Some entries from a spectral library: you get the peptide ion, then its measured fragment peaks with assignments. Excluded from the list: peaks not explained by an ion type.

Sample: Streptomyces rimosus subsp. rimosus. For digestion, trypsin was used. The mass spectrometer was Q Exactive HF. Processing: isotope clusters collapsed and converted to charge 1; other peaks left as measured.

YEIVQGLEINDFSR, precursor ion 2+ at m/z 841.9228
<pre>
120.081 | 3 = imm F
136.076 | 21 = imm Y
171.113 | 3 = internal GL
175.119 | 10 = y1
185.165 | 8 = internal IV-CO
213.160 | 6 = internal IV
215.140 | 5 = internal EI-CO
228.135 | 7 = internal VQ
243.134 | 4 = internal EI
262.151 | 3 = y2
265.119 | 28 = a2
285.158 | 2 = internal VQG
293.114 | 100 = b2
341.220 | 3 = internal IVQ
406.198 | 34 = b3
409.220 | 18 = y3
477.273 | 4 = a4
505.265 | 4 = b4
524.249 | 4 = y4
621.261 | 2 = y5-NH3
638.291 | 14 = y5
751.374 | 19 = y6
862.405 | 2 = y7-H2O
880.417 | 26 = y7
993.501 | 14 = y8
1033.499 | 4 = y9-NH3
1050.523 | 81 = y9
1160.575 | 13 = y10-H2O
1161.558 | 27 = y10-NH3
1178.582 | 49 = y10
1277.651 | 38 = y11
1390.732 | 10 = y12
</pre>
Posterior probability: 99%